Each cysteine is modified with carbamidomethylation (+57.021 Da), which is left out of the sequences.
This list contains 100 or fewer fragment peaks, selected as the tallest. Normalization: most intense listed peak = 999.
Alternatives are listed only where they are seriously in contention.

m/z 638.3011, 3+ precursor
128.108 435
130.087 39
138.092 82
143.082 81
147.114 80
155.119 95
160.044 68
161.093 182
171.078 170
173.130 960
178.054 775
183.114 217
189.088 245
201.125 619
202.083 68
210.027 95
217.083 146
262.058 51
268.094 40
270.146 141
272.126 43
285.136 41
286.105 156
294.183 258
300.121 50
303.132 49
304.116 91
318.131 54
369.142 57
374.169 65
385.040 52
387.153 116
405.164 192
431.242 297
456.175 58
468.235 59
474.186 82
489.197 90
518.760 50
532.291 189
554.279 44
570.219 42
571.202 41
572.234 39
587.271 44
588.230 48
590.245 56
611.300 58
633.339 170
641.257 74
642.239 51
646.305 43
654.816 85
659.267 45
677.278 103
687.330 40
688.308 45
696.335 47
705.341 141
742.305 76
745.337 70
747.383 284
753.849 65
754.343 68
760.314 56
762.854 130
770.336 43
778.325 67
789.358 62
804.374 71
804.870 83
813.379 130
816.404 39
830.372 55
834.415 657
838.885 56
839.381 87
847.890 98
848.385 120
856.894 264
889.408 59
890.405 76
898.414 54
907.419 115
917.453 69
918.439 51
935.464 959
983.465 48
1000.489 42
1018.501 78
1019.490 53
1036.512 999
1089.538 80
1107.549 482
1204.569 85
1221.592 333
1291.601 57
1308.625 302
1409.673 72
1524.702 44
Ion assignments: [(147.114, "y1"), (294.183, "y2"), (431.242, "y3"), (532.291, "y4"), (633.339, "y5"), (747.383, "y6"), (834.415, "y7"), (935.464, "y8"), (468.235, "y8(2+)"), (1036.512, "y9"), (518.760, "y9(2+)"), (1107.549, "y10"), (554.279, "y10(2+)"), (1221.592, "y11"), (611.300, "y11(2+)"), (1308.625, "y12"), (654.816, "y12(2+)"), (1409.673, "y13"), (705.341, "y13(2+)"), (1524.702, "y14"), (762.854, "y14(2+)"), (813.379, "y15(2+)"), (856.894, "y16(2+)"), (907.419, "y17(2+)"), (201.125, "b2"), (130.087, "y1-17"), (816.404, "y7-18"), (917.453, "y8-18"), (918.439, "y8-17"), (1018.501, "y9-18"), (1019.490, "y9-17"), (1089.538, "y10-18"), (1204.569, "y11-17"), (1291.601, "y12-17"), (646.305, "y12-17(2+)"), (696.335, "y13-18(2+)"), (753.849, "y14-18(2+)"), (754.343, "y14-17(2+)"), (804.374, "y15-18(2+)"), (804.870, "y15-17(2+)"), (847.890, "y16-18(2+)"), (848.385, "y16-17(2+)"), (898.414, "y17-18(2+)"), (183.114, "b2-18"), (270.146, "b3-18"), (587.271, "b6-18"), (173.130, "a2"), (161.093, "internal TS-28"), (171.078, "internal TS-18"), (189.088, "internal TS"), (202.083, "internal SN"), (217.083, "internal TD"), (285.136, "internal HF"), (286.105, "internal STD-18"), (300.121, "internal TDT-18"), (303.132, "internal TSN"), (304.116, "internal STD"), (318.131, "internal TDT"), (374.169, "internal TSNA"), (405.164, "internal TSTD")]
Possible peptides: {"VTSTDTSNATTSNTTHFK": 0.99}
Modifications: none
Elemental formula: C78H125N23O33
Calculated mass: 1911.8810 Da
Mass error: +0.2 ppm
Matched intensity: 75%
Bond coverage: 17 of 17
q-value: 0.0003
From protein: S-layer protein (KsCSTR_09970, A0A6G7GLF5)
Taxon: Kuenenia stuttgartiensis
Precursor neutral mass: 1911.881 Da
Cleavage: one end was not made by the enzyme

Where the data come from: The sample under study is from Candidatus Kuenenia stuttgartensis. Recorded for this sample: run type: fraction series; strain: CSTR1; material: cell extract; extract: size exclusion fraction F4 (0.5 mL); fraction: F4. Enzyme used for proteolysis: trypsin. Spectra were acquired by HCD fragmentation; the instrument was Orbitrap Fusion.